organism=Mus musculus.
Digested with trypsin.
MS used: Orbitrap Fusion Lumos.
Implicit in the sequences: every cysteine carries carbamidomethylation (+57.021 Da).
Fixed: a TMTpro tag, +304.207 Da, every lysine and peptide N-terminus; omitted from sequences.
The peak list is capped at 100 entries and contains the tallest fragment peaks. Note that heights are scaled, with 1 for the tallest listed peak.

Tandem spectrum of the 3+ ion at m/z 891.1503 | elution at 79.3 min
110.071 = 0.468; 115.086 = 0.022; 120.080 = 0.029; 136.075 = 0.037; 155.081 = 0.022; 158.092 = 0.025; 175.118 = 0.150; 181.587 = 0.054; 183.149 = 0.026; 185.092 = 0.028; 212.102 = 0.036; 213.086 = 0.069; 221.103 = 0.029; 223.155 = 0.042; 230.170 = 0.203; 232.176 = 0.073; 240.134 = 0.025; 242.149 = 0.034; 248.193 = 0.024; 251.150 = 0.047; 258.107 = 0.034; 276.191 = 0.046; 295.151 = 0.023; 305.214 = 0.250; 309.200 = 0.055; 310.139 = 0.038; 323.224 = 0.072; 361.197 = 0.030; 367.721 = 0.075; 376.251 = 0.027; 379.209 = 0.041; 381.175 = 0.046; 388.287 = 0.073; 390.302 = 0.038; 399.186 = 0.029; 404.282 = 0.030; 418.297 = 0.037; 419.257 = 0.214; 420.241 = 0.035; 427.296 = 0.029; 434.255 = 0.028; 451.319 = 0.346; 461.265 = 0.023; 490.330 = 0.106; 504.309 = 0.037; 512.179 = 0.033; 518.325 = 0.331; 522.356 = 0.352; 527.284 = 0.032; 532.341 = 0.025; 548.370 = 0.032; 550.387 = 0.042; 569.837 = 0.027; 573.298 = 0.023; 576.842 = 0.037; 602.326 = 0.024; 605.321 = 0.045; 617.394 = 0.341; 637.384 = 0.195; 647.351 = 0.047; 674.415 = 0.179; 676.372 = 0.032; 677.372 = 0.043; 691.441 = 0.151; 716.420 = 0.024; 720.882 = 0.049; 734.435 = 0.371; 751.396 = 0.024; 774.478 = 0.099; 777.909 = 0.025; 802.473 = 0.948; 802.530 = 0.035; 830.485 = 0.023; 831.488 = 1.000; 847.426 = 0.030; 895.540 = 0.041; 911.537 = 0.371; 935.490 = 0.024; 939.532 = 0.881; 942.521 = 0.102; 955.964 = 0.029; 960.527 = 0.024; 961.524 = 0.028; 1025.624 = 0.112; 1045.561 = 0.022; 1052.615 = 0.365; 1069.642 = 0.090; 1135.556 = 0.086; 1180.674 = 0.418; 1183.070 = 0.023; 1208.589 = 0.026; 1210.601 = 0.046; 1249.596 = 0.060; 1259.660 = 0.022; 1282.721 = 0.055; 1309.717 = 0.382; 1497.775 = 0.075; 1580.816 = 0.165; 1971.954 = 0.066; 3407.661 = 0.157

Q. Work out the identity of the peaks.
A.
m/z 110.071: Imm-H
m/z 185.092: PD-CO internal
m/z 213.086: PD internal
m/z 223.155: HL-CO internal
m/z 242.149: LQ internal
m/z 251.150: HL internal
m/z 258.107: QE internal
m/z 305.214: whole tag
m/z 310.139: PPD internal
m/z 367.721: y4(2+)
m/z 379.209: QHL internal
m/z 381.175: PPDA internal
m/z 419.257: b1
m/z 451.319: y1
m/z 461.265: b6-H2O(2+)
m/z 490.330: a2
m/z 518.325: b2
m/z 522.356: y2
m/z 617.394: b3
m/z 637.384: y3
m/z 674.415: b4
m/z 716.420: y4-H2O
m/z 720.882: b10(2+)
m/z 734.435: y4
m/z 774.478: a5
m/z 802.473: b5
m/z 831.488: y5
m/z 911.537: a6
m/z 935.490: y14(2+)
m/z 939.532: b6
m/z 942.521: y6-H2O
m/z 960.527: y6
m/z 961.524: y6 iso1
m/z 1052.615: b7
m/z 1180.674: b8
m/z 1309.717: b9
m/z 1497.775: b11
m/z 1580.816: b12-H2O

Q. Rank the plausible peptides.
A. NVVGQHLQEMGTIEPPDAK
Certainty: 99%

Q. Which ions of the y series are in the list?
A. y1, y2, y3, y4, y5, y6 and y14.

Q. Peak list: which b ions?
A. b1, b2, b3, b4, b5, b6, b7, b8, b9, b10 and b11.

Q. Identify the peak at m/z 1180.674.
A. m/z 1180.674 is assigned as b8, that is, the first 8 residues (NVVGQHLQ), charge 1+.